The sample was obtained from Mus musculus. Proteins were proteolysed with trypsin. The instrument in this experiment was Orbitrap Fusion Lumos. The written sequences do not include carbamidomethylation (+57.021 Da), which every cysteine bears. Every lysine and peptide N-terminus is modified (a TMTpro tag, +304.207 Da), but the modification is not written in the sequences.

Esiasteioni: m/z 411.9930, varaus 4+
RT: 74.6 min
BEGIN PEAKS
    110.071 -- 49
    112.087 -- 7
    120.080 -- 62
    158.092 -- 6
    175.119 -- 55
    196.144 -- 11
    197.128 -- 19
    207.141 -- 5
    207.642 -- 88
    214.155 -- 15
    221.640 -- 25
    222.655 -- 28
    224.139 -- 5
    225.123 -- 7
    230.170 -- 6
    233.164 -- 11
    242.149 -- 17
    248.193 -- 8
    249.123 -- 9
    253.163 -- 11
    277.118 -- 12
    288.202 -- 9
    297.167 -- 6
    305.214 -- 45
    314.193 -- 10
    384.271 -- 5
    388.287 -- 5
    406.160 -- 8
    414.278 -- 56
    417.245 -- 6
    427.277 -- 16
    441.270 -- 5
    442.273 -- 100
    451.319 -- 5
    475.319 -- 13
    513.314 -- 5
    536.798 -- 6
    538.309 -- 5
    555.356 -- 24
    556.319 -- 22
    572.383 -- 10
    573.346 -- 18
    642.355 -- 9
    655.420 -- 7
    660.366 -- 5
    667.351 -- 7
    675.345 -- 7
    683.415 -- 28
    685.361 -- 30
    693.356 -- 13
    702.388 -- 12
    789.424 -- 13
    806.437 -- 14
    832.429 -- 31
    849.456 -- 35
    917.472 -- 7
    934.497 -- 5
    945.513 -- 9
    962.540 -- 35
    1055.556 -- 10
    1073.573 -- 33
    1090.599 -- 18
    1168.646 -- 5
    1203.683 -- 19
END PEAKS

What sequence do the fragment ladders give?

The precursor ion (m/z 411.9930, charge 4+) has a neutral mass of 1643.943 Da.

y series, read from the C-terminus, starting from water plus a proton (19.018):
y1 175.119: +156.101 = R
y(n) 573.346: +398.227 = an unassigned stretch
y(n) 702.388: +129.042 = E
y(n) 849.456: +147.068 = F
y(n) 962.540: +113.084 = L/I
y(n) 1090.599: +128.059 = Q
y(n) 1203.683: +113.084 = L/I
Step from the last y ion to MH+: 441.27 = H with the terminal +304.21

b series from the N-terminal end, starting value H+ (1.007):
b1 442.273: +441.266 = H with the terminal +304.21
b2 555.356: +113.083 = L/I
b3 683.415: +128.059 = Q

Result: HLQLFE(398.227 Da)R, incomplete where a mass is shown. Each L may be isoleucine.

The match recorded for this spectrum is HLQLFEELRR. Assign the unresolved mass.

398.227: ELR, 398.228 by calculation
The whole peptide comes to 1643.943 Da, against 1643.943 measured.

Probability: 99%
Fragment assignments:
immonium H 110.071
immonium R-NH3 112.087
immonium F 120.080
y1-NH3 158.092
y1 175.119
int. LQ-CO 214.155
b1^2 221.640
y3^2 222.655
int. LQ 242.149
int. FE-CO 249.123
int. FE 277.118
tag ion 305.214
y2-NH3 314.193
int. FEE 406.160
a1 414.278
y3-NH3 427.277
b1 442.273
y8-H2O^2 536.798
b2 555.356
y4-NH3 556.319
y4 573.346
a3 655.420
b3 683.415
y5-NH3 685.361
y5 702.388
y6-NH3 832.429
y6 849.456
y7-NH3 945.513
y7 962.540
y8-NH3 1073.573
y8 1090.599
y9 1203.683